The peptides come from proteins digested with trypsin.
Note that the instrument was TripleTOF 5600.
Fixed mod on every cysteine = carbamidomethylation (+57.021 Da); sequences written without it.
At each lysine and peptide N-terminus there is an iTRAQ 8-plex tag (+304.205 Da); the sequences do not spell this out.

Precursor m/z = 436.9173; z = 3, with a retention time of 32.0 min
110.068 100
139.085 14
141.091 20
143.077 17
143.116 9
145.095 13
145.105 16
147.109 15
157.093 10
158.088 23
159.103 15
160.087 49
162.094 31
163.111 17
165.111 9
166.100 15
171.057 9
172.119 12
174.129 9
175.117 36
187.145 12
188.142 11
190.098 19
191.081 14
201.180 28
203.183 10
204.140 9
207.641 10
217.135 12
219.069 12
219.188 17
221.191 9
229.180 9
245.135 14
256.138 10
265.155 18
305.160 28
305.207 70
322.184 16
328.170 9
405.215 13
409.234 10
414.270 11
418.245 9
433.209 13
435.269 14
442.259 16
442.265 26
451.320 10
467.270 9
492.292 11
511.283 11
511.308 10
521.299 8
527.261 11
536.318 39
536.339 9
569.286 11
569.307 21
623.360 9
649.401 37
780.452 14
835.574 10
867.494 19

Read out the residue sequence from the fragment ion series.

For the precursor at m/z 436.9173 in charge state 3+, the neutral mass is 1307.730 Da.

y ions, from the C-terminus, starting at water plus a proton (19.018):
y1 175.117: +156.099 = R
y2 322.184: +147.067 = F
y3 435.269: +113.085 = L/I
y4 536.318: +101.049 = T
y5 649.401: +113.083 = L/I
y6 780.452: +131.051 = M
Whole peptide (MH+) minus the last y ion: 528.29 = a gap consistent with H + S, after taking off the terminal +304.21

From these steps alone: (528.29 Da)MLTLFR. I and L are not distinguished.

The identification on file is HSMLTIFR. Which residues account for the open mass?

528.29: [iTRAQ8plex]-HS, 528.296 by calculation
Peptide mass: 1307.733 Da (calculated).

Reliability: high, 99%
Fragment annotation: 175.117: y1, 265.155: b2 2+, 305.160: y2-NH3, 322.184: y2, 414.270: a1, 418.245: y3-NH3, 433.209: SMLT internal, 435.269: y3, 442.265: b1, 511.283: b2-H2O, 536.318: y4, 649.401: y5, 780.452: y6